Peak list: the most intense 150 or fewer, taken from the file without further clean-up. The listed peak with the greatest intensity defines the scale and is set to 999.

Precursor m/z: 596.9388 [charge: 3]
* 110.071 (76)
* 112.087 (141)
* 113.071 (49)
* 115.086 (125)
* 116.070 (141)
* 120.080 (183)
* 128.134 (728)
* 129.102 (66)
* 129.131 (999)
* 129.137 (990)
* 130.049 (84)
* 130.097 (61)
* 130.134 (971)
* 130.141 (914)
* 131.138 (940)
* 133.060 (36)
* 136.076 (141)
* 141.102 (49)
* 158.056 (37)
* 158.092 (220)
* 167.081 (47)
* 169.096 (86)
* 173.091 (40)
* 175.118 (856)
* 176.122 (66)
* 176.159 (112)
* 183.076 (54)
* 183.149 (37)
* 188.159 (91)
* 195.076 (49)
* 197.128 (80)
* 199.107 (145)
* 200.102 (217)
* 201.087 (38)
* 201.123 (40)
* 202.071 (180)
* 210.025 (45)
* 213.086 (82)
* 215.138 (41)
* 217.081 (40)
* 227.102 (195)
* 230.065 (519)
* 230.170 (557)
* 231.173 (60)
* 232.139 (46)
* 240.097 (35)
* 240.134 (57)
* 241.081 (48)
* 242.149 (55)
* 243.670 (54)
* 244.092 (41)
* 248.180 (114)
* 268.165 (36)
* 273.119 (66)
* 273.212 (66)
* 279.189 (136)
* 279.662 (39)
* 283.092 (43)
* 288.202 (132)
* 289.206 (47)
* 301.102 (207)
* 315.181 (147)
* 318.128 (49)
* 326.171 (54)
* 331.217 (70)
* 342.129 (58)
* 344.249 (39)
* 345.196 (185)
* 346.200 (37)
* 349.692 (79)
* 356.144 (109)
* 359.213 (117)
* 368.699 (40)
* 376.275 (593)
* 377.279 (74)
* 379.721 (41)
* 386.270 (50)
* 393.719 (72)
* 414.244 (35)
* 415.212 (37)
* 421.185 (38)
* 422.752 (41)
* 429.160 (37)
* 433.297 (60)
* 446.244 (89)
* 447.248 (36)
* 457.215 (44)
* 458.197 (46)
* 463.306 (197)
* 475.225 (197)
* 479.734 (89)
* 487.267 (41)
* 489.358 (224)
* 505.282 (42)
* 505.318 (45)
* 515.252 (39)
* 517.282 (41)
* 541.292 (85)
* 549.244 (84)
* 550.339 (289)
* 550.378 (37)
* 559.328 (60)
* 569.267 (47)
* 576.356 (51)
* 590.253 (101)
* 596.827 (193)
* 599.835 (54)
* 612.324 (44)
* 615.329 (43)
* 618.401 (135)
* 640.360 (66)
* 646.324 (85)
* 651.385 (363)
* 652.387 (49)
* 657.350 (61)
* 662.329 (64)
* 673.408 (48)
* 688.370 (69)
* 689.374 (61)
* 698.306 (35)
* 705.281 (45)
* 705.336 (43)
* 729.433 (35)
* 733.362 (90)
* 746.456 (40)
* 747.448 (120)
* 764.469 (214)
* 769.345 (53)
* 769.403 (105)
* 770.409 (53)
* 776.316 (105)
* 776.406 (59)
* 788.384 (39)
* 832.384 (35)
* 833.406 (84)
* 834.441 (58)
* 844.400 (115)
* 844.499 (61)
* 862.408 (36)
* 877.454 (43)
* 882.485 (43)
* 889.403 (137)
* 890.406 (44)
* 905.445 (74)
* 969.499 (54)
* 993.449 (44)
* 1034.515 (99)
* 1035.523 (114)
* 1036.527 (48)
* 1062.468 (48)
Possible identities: {"(+229.16)-RQDS(+79.97)MEALQMDR": "99%"}
Calculated monoisotopic mass: 1787.7899 Da
Bond coverage: 9 of 11
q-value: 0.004
Source protein: TRAF3-interacting protein 1 (TRAF3IP1, Q8TDR0)
Species: Homo sapiens
Observed mass: 1787.795 Da
Stretches of unproven order: Q2-D3, M10-D11
Fragment annotation: imm R-17 at 112.09, reporter ion at 128.13, reporter ion at 129.13, reporter ion at 129.14, reporter ion at 130.13, reporter ion at 130.14, reporter ion at 131.14, y1-17 at 158.09, y1 at 175.12, y1 isotope at 176.12, whole tag at 230.17, whole tag isotope at 231.17, y2-17 at 273.12, b3(2+) at 315.18, b4-98(2+) at 349.69, b1 at 386.27, b5-98(2+) at 415.21, y3 at 421.19, b6-98(2+) at 479.73, b7-98(2+) at 515.25, y4 at 549.24, b3-17 at 612.32, y5 at 662.33, y6 at 733.36, y7-18 at 844.40, y7 at 862.41, y8 at 993.45, y9-98 at 1062.47

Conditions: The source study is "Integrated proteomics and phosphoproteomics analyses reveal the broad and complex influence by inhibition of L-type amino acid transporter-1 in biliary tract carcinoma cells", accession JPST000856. The material is from Homo sapiens. Recorded for this sample: strain: KKU-100; material: biliary tract cancer cells; extract: whole proteome. The peptides result from digestion with trypsin. The spectra were recorded on Q Exactive.